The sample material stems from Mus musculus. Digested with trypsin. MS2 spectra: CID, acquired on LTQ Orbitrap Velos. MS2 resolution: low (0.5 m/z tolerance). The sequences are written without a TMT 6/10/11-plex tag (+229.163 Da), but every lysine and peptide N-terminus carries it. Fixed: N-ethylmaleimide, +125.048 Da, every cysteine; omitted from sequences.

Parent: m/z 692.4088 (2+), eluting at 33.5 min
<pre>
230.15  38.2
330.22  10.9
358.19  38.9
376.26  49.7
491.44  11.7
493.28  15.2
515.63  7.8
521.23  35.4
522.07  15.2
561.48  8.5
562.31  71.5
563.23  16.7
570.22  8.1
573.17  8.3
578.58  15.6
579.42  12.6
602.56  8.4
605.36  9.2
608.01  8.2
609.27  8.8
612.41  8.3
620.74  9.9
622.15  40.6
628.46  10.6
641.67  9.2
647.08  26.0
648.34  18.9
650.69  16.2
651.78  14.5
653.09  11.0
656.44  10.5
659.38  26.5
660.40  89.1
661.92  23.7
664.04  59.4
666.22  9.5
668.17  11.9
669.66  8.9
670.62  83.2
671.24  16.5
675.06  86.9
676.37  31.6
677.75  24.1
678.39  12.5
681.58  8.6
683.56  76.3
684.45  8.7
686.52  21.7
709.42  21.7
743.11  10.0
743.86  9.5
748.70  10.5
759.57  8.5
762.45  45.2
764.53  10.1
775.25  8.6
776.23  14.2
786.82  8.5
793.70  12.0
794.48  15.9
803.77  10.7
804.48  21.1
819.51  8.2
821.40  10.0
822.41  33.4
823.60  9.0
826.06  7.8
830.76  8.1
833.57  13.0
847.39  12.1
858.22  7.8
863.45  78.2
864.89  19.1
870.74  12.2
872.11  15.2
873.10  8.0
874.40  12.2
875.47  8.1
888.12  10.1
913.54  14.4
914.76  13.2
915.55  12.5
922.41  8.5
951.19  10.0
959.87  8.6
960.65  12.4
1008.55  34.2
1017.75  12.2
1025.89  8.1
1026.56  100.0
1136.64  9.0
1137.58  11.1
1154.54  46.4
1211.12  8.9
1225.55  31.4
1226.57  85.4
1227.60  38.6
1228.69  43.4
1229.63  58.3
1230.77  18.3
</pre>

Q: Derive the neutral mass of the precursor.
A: 1382.803 Da, where the mass equals 2 times (m/z − 1.00728).

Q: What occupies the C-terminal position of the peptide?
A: K, that is, lysine.

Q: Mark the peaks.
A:
* 1026.56 = y6
* 863.45 = y5
* 683.56 = p-18^2
* 562.31 = y2
* 376.26 = y1
* 762.45 = y4
* 622.15 = b3
* 358.19 = b1
* 521.23 = b2
* 1008.55 = b6
* 822.41 = b5
* 709.42 = b4
* 804.48 = b5-18
* 563.23 = y2 13C
* 522.07 = b2 13C
* 493.28 = a2
* 330.22 = a1
* 605.36 = b3-17
* 823.60 = b5 13C

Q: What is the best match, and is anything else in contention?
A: QYTSIWK
Match confidence: secure, 99%
Competing matches: none in contention

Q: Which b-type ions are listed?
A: b1, b2, b3, b4, b5 and b6.